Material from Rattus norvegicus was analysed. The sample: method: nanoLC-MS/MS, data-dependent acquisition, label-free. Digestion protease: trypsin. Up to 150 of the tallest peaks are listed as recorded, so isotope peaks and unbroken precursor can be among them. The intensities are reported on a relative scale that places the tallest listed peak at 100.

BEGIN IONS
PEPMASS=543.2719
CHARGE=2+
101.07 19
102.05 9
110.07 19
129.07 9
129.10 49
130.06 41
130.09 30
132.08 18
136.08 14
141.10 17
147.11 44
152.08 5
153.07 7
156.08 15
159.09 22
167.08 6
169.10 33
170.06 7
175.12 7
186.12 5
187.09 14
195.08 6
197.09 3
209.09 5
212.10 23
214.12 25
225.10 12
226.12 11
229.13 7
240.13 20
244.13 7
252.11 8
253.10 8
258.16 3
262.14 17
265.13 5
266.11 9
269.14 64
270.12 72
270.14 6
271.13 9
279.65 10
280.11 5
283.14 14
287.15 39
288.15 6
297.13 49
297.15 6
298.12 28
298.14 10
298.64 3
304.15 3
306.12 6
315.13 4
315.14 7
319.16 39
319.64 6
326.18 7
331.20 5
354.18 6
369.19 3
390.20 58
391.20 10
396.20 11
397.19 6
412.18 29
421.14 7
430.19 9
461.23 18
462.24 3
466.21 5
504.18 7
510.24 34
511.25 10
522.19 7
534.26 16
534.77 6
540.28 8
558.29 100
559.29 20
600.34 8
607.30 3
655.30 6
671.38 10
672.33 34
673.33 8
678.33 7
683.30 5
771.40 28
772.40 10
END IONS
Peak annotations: 147.11 y1+, 262.14 y2+, 319.16 y3+, 390.20 y4+, 461.23 y5+, 558.29 y6+, 279.65 y6++, 672.33 y7+, 771.40 y8+, 315.14 b2+, 129.10 y1-H2O+, 130.09 y1-NH3+, 244.13 y2-H2O+, 540.28 y6-H2O+, 655.30 y7-NH3+, 297.13 b2-H2O+, 298.12 b2-NH3+, 396.20 b3-H2O+, 397.19 b3-NH3+, 510.24 b4-H2O+, 607.30 b5-H2O+, 678.33 b6-H2O+, 101.07 a1+, 287.15 a2+, 534.26 p-H2O++, 129.07 int. AG, 141.10 int. PA-CO, 169.10 int. PA, 186.12 int. VN-CO, 212.10 int. NP, 214.12 int. VN, 240.13 int. PAA, 283.14 int. NPA, 297.15 int. PAAG, 315.13 int. AAGD, 354.18 int. NPAA, 412.18 int. PAAGD, 159.09 imm(W), 288.15 a2+ isotope, 298.14 b2-H2O+ isotope, 391.20 y4+ isotope, 462.24 y5+ isotope, 511.25 b4-H2O+ isotope, 534.77 p-H2O++ isotope, 559.29 y6+ isotope, 673.33 y7+ isotope, 772.40 y8+ isotope
First choice: QWVNPAAGDK
Match confidence: 99%
Molecular formula: C48H72N14O15
Theoretical neutral mass: 1084.5302 Da
Precursor error: -0.8 ppm
Matched intensity: 66%
Bond coverage: 8 of 9
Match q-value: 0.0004
Protein match: Haptoglobin (Hp, P06866)
Residues: 73-82
Measured neutral mass: 1084.529 Da